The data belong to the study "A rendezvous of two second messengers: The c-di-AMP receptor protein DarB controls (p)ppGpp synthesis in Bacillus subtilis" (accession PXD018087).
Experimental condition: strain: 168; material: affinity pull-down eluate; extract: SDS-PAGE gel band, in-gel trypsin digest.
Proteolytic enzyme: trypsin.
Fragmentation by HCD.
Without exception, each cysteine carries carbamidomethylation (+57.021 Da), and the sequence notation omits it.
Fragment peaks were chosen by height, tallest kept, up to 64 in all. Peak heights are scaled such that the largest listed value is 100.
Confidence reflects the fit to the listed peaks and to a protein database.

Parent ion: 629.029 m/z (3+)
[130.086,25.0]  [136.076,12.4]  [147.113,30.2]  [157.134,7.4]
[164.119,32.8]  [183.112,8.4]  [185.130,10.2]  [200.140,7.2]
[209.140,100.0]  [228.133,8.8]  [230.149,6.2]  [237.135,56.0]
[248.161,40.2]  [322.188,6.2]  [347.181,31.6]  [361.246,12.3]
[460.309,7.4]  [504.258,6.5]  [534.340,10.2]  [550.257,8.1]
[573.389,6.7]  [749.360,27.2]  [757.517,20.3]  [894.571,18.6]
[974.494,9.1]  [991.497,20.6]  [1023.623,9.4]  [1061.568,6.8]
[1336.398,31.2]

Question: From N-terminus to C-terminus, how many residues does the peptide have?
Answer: Residue count: 17.

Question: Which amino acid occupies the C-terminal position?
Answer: Lysine, i.e. K.

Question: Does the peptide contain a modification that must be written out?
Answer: No, none to report.

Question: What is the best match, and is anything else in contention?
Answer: HVQVGNNLEHALLVLTK
Conf.: almost certain, 99%

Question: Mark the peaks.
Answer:
* 130.086 = y1-NH3
* 147.113 = y1
* 157.134 = AL-CO internal
* 185.130 = AL internal
* 200.140 = VQ-CO internal
* 209.140 = a2
* 228.133 = VQ internal
* 230.149 = y2-H2O
* 237.135 = b2
* 248.161 = y2
* 322.188 = HAL internal
* 347.181 = b3-H2O
* 361.246 = y3
* 460.309 = y4
* 504.258 = b5-NH3
* 573.389 = y5
* 749.360 = b7
* 757.517 = y7
* 894.571 = y8
* 991.497 = b9
* 1023.623 = y9

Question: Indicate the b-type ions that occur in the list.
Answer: b2, b7 and b9.

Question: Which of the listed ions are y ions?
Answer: y1, y2, y3, y4, y5, y7, y8 and y9.